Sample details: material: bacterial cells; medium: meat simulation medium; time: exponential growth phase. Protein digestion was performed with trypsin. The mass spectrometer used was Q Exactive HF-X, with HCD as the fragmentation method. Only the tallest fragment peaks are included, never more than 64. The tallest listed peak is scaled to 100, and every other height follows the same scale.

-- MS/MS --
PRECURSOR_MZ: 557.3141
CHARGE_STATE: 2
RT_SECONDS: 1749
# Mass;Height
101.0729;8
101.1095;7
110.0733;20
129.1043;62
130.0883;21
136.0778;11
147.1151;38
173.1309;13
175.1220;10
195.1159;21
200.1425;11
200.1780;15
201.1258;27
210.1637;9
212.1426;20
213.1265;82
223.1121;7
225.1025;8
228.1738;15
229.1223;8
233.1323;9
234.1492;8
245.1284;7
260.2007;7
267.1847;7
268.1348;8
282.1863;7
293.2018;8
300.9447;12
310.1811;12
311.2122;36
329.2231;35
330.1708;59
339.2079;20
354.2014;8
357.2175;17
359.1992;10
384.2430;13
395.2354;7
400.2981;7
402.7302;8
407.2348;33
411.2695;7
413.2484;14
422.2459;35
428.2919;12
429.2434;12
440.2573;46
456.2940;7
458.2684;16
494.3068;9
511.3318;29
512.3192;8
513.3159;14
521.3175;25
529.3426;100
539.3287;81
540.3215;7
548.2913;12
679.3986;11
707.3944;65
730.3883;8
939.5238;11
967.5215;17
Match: [Carbamidomethyl]-AVRPPEPYK, probability 0.40
Peak labels: 147.1151 y1; 310.1811 y2; 407.2348 y3; 730.3883 y6; 384.2430 b3; 707.3944 b6; 354.2014 b6++; 402.7302 b7++; 967.5215 b8; 129.1043 y1-H2O; 130.0883 y1-NH3; 101.0729 a1; 200.1425 a2; 679.3986 a6; 939.5238 a8; 101.1095 imm K; 136.0778 imm Y